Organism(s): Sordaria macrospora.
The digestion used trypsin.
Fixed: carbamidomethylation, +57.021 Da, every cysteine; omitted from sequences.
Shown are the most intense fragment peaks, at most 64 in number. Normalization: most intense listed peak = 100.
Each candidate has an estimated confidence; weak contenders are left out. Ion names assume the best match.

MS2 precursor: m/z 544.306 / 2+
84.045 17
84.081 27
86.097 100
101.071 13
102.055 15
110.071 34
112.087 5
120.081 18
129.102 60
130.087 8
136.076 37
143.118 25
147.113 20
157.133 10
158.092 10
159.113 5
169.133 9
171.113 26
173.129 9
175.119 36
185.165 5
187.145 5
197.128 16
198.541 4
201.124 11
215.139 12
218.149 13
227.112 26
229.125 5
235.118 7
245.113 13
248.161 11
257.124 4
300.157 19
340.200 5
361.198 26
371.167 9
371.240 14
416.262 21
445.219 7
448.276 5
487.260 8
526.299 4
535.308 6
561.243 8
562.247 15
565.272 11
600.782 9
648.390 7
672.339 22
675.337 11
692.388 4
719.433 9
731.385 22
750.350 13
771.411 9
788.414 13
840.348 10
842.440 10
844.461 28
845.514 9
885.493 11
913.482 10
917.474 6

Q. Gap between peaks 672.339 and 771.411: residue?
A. Difference 99.072, in line with valine (V) (residue mass 99.068).

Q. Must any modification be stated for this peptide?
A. No.

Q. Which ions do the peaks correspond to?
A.
  175.12 y1
  416.26 y4
  731.39 y6
  844.46 y7
  672.34 b5
  771.41 b6
  842.44 b7
  913.48 b8
  158.09 y1-NH3
  229.13 y2-NH3
  227.11 b2-NH3
  340.20 b3-NH3
  885.49 a8
  535.31 precursor-H2O^2
  84.05 Imm-E-H2O
  86.10 Imm-L/I
  102.06 Imm-E
  112.09 Imm-R-NH3

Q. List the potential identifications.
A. SRLWEVAAR, probability 99%
Apparently also in the isolation window: HPTTGAGQYATVSLTK (3+, m/z 544.62): y1 147.11, b2 235.12, y2 248.16, y4 448.28, b6 565.27, y6 648.39, b8 750.35